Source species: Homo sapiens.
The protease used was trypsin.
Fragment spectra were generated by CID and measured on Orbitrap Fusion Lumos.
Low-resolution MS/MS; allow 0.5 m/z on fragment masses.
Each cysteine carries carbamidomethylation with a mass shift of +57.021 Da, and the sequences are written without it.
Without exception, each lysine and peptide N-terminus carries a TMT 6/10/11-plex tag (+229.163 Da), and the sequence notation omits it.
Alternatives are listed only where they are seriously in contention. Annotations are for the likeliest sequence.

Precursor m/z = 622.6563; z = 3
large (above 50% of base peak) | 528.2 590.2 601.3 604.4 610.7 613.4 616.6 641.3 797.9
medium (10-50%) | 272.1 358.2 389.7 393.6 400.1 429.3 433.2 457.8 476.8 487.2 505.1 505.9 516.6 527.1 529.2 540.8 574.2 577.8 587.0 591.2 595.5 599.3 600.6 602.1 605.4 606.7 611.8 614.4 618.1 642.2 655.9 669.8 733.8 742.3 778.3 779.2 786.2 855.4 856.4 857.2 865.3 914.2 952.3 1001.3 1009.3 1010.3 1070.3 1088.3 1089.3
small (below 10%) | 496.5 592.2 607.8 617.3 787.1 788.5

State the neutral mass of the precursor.
Applying (m/z − 1.00728) × 3 yields 1864.947 Da.

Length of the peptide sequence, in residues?
15 amino acid residues.

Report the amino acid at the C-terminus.
R, that is, arginine.

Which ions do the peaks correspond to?
y_2 (272.1), y_6²⁺ (389.7), y_3 (400.1), y_7²⁺ (433.2), b_7²⁺ (457.8), y_8²⁺ (476.8), b_2 or y_9²⁺ (505.1), y_4 (528.2), y_4 isotope (529.2), y_10²⁺ (540.8), a_3 (590.2), b_10-H2O²⁺ (604.4), b_10²⁺ (613.4), precursor-H2O³⁺ (616.6), b_3 (618.1), y_5 (641.3), y_5 isotope (642.2), b_11²⁺ (669.8), b_12²⁺ (733.8), y_6 (778.3), y_6 isotope (779.2), b_5 (786.2), b_5 isotope (787.1), b_13²⁺ (797.9), b_6 (857.2), y_7 (865.3), b_7 (914.2), y_8 (952.3), b_8 (1001.3), b_9 (1088.3), b_9 isotope (1089.3)

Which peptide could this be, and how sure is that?
1) DCLPAAGSSHLQQPR, probability 99%

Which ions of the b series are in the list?
b3, b5, b6, b7, b8, b9, b10, b11, b12 and b13.